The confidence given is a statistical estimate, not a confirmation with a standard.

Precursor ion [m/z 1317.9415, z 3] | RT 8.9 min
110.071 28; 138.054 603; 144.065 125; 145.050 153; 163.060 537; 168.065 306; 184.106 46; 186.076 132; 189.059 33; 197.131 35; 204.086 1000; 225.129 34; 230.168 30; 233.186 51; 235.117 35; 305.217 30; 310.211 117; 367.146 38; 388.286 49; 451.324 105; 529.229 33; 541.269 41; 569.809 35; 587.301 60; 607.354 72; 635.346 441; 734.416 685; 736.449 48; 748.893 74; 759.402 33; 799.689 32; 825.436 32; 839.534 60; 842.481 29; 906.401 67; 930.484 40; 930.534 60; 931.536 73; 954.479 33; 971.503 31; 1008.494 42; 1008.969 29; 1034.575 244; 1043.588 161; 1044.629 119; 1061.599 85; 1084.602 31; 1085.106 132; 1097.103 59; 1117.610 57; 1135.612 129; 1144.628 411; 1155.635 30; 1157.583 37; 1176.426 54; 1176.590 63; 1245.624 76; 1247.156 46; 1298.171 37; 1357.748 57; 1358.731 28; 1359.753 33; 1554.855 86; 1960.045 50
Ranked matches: unknown
Precursor neutral mass: 3950.803 Da

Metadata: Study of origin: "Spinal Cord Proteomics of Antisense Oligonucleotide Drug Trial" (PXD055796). organism=Homo sapiens. The sample: run type: fraction series; material: spinal cord tissue; extract: high-pH reversed-phase peptide fraction; fraction: 06. Enzyme: trypsin. Fragmentation: HCD; instrument: Orbitrap Astral.